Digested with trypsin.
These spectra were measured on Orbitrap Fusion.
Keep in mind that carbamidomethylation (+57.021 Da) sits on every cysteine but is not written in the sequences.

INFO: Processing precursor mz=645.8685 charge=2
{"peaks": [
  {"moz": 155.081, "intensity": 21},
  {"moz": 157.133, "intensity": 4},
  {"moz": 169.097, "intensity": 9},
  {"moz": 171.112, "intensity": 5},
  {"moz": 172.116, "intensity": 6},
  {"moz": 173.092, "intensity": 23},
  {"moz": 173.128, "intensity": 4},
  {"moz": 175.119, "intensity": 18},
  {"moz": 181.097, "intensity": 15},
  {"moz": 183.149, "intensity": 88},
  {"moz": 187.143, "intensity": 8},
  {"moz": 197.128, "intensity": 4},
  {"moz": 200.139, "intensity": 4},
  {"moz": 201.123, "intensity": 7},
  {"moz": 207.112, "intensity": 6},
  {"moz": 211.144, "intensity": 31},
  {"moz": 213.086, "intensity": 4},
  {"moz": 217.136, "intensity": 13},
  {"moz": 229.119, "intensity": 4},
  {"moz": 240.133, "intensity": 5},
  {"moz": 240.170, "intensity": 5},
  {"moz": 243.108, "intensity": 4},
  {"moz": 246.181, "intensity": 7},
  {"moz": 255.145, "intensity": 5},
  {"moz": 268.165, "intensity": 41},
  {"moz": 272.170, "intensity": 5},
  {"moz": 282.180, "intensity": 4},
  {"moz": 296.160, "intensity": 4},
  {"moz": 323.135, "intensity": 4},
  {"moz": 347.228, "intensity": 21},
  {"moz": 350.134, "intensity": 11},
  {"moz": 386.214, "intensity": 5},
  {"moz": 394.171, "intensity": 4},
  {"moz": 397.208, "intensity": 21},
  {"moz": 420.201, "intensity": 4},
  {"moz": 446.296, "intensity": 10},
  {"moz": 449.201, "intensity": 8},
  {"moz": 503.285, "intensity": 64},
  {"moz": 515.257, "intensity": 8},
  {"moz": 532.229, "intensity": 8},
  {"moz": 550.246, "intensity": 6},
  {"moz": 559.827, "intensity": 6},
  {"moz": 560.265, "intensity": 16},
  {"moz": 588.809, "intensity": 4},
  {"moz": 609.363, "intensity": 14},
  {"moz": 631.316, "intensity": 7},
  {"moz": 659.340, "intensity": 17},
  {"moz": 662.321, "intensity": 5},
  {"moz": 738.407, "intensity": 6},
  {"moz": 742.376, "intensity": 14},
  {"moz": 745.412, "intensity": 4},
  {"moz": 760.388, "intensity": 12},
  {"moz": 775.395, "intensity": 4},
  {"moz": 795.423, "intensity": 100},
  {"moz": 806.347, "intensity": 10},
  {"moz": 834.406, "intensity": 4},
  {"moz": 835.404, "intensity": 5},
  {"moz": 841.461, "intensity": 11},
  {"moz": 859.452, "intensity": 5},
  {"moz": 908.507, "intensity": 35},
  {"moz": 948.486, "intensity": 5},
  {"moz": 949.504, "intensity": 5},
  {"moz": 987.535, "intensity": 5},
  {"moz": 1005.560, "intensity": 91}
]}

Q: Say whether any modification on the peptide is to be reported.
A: No modification to report.

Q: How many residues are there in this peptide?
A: A total of 12 residues.

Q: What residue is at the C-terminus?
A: K, that is, lysine.

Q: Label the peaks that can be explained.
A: 246.181 (y2) | 347.228 (y3) | 446.296 (y4) | 609.363 (y5) | 738.407 (y6) | 795.423 (y7) | 908.507 (y8) | 1005.560 (y9) | 503.285 (y9++) | 559.827 (y10++) | 173.092 (b2) | 155.081 (b2-H2O) | 268.165 (b3-H2O) | 171.112 (internal-IG) | 173.128 (internal-VT-CO) | 183.149 (internal-LP-CO) | 201.123 (internal-VT) | 211.144 (internal-LP) | 350.134 (internal-GEY) | 397.208 (internal-PIGE) | 449.201 (internal-GEYV) | 659.340 (internal-PIGEYV)

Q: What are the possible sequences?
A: ATLPIGEYVTVK
Match confidence: very strong

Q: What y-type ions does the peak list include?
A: y2, y3, y4, y5, y6, y7, y8, y9 and y10.

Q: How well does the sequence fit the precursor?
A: Expected m/z 645.8688; deviation -0.5 ppm.